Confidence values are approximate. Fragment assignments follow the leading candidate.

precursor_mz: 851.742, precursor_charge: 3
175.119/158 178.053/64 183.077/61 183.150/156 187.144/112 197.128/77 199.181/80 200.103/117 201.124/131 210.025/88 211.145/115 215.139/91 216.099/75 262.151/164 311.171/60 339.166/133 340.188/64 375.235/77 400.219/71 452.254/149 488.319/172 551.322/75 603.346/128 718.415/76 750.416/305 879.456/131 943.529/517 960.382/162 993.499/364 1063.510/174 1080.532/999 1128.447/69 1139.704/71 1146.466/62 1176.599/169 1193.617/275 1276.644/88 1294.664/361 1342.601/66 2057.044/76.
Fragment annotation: 175.119 is y1, 187.144 is LT-28 internal, 197.128 is LT-18 internal, 200.103 is QA internal, 201.124 is b2, 215.139 is LT internal, 216.099 is SQ internal, 262.151 is y2, 311.171 is b3-18, 375.235 is y3, 400.219 is b4, 488.319 is y4, 603.346 is y5, 750.416 is y6, 879.456 is y7, 960.382 is b9, 993.499 is y8, 1063.510 is y9-17, 1080.532 is y9, 1146.466 is b10, 1176.599 is y10-17, 1193.617 is y10, 1276.644 is y11-18, 1294.664 is y11, 1342.601 is b12-18
Proposed sequence: ISQAENSDDWLTISNEFDLISR (99%)
Mods: none
Elemental formula: C110H169N29O41
Backbone bonds with an ion: 15 of 21
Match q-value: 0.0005
Protein: Eukaryotic translation initiation factor 3 subunit C (NIP1, P32497)
Taxon: Saccharomyces cerevisiae
Precursor neutral mass: 2552.204 Da

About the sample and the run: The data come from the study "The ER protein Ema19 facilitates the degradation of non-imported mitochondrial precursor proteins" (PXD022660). The study's record names Chlamydomonas reinhardtii and Saccharomyces cerevisiae. Recorded for this sample: material: cell lysate; medium: full medium with 2% glucose; extract: GFP-Trap co-immunoprecipitation, on-bead tryptic digest. The proteins had been digested by trypsin. Acquisition was done on Q Exactive HF. These are deconvoluted peaks, so an ion of higher charge, the precursor included, can appear at its 1+ m/z.